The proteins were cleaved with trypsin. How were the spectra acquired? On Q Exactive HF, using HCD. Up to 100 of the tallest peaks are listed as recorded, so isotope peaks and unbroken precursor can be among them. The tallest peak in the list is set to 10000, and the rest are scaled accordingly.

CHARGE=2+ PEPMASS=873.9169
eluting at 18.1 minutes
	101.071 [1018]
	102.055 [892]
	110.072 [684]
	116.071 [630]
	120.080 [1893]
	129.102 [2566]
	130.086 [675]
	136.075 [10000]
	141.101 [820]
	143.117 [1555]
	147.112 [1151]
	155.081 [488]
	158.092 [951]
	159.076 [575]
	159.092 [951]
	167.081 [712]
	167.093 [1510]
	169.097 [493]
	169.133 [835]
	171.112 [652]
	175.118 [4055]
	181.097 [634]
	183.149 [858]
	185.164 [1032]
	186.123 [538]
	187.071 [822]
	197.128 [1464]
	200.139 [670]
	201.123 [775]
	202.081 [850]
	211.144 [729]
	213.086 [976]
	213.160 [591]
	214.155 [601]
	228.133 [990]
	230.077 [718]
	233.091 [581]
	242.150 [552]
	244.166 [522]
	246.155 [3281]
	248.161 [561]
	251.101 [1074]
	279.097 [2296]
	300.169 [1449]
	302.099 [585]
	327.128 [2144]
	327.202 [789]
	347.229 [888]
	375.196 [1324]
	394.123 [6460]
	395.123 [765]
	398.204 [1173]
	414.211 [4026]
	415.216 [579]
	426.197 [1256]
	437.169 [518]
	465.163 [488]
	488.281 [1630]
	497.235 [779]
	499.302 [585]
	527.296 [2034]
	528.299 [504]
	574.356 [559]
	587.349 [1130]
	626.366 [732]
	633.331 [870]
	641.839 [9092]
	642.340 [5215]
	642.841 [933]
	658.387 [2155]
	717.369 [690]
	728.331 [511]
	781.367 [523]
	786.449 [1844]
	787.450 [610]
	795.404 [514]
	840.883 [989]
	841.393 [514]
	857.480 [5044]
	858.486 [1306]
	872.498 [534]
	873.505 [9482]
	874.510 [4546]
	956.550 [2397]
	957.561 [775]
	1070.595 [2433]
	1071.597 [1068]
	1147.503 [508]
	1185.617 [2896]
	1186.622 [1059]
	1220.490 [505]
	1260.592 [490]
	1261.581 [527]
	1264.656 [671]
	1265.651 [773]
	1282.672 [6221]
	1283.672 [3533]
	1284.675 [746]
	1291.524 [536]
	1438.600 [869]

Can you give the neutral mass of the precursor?
M = (m/z − 1.00728) × 2 = 1745.819 Da.

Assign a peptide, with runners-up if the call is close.
1) YDDAPN(+0.98)NVAQAVIEAR [high]

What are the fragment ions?
imm. Q = 101.071; imm. E = 102.055; imm. Y = 136.075; internal-AP-CO = 141.101; internal-VA-CO = 143.117; y1-NH3 = 158.092; internal-DA-CO = 159.076; internal-AP = 169.097; internal-VA = 171.112; y1 = 175.118; internal-VI-CO = 185.164; internal-DA = 187.071; internal-N(+0.98)N-CO = 202.081; internal-PN(+0.98) = 213.086; internal-VI = 213.160; internal-N(+0.98)N = 230.077; y2 = 246.155; a2 = 251.101; b2 = 279.097; internal-DDA = 302.099; internal-PN(+0.98)N = 327.128; y3 = 375.196; b3 = 394.123; b3 13C = 395.123; internal-PN(+0.98)NV = 426.197; a4 = 437.169; b4 = 465.163; y4 = 488.281; internal-PN(+0.98)NVA = 497.235; y5 = 587.349; y12-NH3^2 = 633.331; y12^2 = 641.839; y12^2 13C = 642.340; y12^2 13C2 = 642.841; y6 = 658.387; y7 = 786.449; y7 13C = 787.450; y8 = 857.480; y8 13C = 858.486; y9 = 956.550; y9 13C = 957.561; y10 = 1070.595; y10 13C = 1071.597; y11 = 1185.617; y11 13C = 1186.622; y12-H2O = 1264.656; y12-NH3 = 1265.651; y12 = 1282.672; y12 13C = 1283.672; y12 13C2 = 1284.675

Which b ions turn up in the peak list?
b2, b3 and b4.

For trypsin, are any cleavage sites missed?
It has none.

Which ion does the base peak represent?
For m/z 136.075, the assignment is imm. Y: the immonium ion of tyrosine.

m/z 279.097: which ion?
The ion b2 accounts for m/z 279.097: the first 2 residues (YD), charge 1+.